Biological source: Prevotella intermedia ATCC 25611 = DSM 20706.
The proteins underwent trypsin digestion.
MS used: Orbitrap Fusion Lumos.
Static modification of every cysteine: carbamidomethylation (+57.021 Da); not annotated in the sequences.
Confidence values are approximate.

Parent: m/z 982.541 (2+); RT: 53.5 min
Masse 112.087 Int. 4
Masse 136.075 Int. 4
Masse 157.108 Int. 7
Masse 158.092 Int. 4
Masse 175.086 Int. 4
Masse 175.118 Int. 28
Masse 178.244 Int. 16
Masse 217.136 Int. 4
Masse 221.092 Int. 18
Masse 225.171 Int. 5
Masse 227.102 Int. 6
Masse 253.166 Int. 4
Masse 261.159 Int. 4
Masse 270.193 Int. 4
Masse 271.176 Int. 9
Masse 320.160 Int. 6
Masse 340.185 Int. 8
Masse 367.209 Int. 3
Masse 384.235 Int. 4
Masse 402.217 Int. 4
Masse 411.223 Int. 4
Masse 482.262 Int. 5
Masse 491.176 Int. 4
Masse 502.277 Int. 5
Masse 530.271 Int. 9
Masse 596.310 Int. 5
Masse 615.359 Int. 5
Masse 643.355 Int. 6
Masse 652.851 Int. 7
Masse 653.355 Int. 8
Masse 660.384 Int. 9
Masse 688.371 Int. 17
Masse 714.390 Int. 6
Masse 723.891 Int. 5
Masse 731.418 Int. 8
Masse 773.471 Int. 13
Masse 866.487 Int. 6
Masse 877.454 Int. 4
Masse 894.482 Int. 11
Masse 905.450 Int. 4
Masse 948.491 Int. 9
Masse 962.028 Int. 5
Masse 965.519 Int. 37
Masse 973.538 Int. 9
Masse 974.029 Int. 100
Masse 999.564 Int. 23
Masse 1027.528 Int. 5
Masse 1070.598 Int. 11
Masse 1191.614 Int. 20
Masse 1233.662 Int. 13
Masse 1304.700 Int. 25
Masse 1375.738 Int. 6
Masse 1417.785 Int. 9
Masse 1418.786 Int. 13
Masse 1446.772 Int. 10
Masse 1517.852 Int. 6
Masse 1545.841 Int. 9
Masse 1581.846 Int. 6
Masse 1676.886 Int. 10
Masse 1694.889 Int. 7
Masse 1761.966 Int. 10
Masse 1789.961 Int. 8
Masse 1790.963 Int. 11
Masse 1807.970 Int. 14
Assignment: RINYLAYAPEIAAVMLR, probability 99%
Modifications: none; Elemental formula: C90H146N24O23S; Calculated mass: 1963.0713 Da; Explained intensity: 86%; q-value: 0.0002; Peptide ends: one end was not made by the enzyme
Peak assignments:
- y(1)+, 175.118
- y(7)+, 773.471
- y(9)+, 999.564
- y(10)+, 1070.598
- y(11)+, 1233.662
- y(13)+, 1417.785
- y(15)+, 1694.889
- y(16)+, 1807.970
- b(2)+, 270.193
- b(3)+, 384.235
- b(5)+, 660.384
- b(6)+, 731.418
- b(7)+, 894.482
- b(8)+, 965.519
- b(10)+, 1191.614
- b(10)++, 596.310
- b(11)+, 1304.700
- b(11)++, 652.851
- b(12)+, 1375.738
- b(12)++, 688.371
- b(13)+, 1446.772
- b(13)++, 723.891
- b(14)+, 1545.841
- b(15)+, 1676.886
- b(16)+, 1789.961
- y(1)-H2O+, 157.108
- y(1)-NH3+, 158.092
- y(2)-NH3+, 271.176
- y(3)-NH3+, 402.217
- y(16)-NH3+, 1790.963
- b(2)-NH3+, 253.166
- b(3)-NH3+, 367.209
- b(4)-NH3+, 530.271
- b(5)-NH3+, 643.355
- b(6)-NH3+, 714.390
- b(7)-NH3+, 877.454
- b(8)-NH3+, 948.491
- a(7)+, 866.487
- a(13)+, 1418.786
- a(14)+, 1517.852
- a(16)+, 1761.966
- p-H2O++, 973.538
- p-NH3++, 974.029
- internal PE, 227.102
- internal PEI, 340.185
- internal APEI, 411.223
- internal PEIAA, 482.262
- Imm-R-NH3, 112.087
- Imm-Y, 136.075
- b(11)++ isotope, 653.355